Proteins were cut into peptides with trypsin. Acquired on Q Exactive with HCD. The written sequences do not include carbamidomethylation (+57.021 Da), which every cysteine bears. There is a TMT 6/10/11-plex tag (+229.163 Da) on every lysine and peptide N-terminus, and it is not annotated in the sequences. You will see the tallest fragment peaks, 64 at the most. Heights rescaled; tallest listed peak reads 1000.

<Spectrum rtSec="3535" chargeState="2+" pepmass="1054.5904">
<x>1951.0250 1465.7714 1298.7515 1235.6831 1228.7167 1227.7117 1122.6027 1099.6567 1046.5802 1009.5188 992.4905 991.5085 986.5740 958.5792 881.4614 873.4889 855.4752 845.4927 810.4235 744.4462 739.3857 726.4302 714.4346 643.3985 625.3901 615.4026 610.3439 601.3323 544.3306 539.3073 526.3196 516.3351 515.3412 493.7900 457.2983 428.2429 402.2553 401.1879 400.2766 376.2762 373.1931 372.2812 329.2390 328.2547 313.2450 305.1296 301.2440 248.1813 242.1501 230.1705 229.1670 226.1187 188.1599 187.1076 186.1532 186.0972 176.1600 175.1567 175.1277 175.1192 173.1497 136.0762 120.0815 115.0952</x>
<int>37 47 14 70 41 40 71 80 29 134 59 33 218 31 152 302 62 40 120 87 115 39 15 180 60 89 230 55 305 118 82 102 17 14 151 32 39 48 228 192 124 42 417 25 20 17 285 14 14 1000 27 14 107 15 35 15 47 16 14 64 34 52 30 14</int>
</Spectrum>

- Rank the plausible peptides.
  VAGSVTELIQAAEAM(+31.99)K
Probability: 90%

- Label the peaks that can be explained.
  intact tag 230.1705
b1 329.2390
b4 544.3306
b7 873.4889
a1 301.2440
y3 610.3439
b2 400.2766
b8 986.5740
y1 376.2762
b5 643.3985
y6 881.4614
b3 457.2983
y7 1009.5188
y5 810.4235
y2 539.3073
y4 739.3857
a4 516.3351
a5 615.4026
b6 744.4462
b4-H2O 526.3196
b9 1099.6567
y8 1122.6027
y9 1235.6831
b7-H2O 855.4752
b5-H2O 625.3901
y7-NH3 992.4905
y11 1465.7714
a2 372.2812
b10 M+1 1228.7167
b10 1227.7117
a7 845.4927
b6-H2O 726.4302
y7-H2O 991.5085
a8 958.5792
int SV 187.1076
int IQ 242.1501
b11 1298.7515